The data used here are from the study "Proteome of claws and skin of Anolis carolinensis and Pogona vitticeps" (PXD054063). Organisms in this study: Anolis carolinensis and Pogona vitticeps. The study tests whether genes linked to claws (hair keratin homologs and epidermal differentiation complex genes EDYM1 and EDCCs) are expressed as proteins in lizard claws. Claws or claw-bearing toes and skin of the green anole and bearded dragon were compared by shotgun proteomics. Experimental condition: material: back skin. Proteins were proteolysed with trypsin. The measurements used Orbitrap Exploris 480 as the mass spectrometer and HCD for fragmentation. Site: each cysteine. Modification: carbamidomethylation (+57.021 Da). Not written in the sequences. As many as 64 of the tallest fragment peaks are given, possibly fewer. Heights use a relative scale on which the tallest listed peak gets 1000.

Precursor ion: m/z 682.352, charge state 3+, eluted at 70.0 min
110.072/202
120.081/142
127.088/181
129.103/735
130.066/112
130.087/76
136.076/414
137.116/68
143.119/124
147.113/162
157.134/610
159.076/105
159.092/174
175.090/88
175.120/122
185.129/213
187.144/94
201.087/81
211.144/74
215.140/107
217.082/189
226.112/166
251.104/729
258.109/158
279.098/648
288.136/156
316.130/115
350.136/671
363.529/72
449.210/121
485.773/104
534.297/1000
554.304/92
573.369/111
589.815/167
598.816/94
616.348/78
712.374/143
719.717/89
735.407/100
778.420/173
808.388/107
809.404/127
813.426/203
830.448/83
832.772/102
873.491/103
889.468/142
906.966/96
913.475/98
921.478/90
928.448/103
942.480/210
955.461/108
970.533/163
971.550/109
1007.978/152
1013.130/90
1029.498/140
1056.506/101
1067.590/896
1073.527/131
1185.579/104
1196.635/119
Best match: DYAVLTWEPPANDGGAKIK
Match probability: 99%
Mods: none; Chemical formula: C93H141N23O29; Protein match: Titin (TTN, A0ABM5EUM0); Position in protein: 26203-26221; Taxon: Pogona vitticeps; Residues the ladder does not order: D1-Y2, L5-W7, A11-D13, G14-I18
Ions assigned: 129.10: y1-H2O | 130.09: y1-NH3 | 136.08: imm(Y) | 147.11: y1 | 159.09: imm(W) | 187.14: internal LT-CO | 215.14: internal LT | 251.10: a2 | 279.10: b2 | 288.14: internal TW | 316.13: internal WE | 350.14: b3 | 449.21: b4 | 485.77: y10++ | 534.30: y11++ | 573.37: y6 | 589.82: y12-H2O++ | 598.82: y12++ | 873.49: y9 | 970.53: y10 | 1067.59: y11 | 1196.64: y12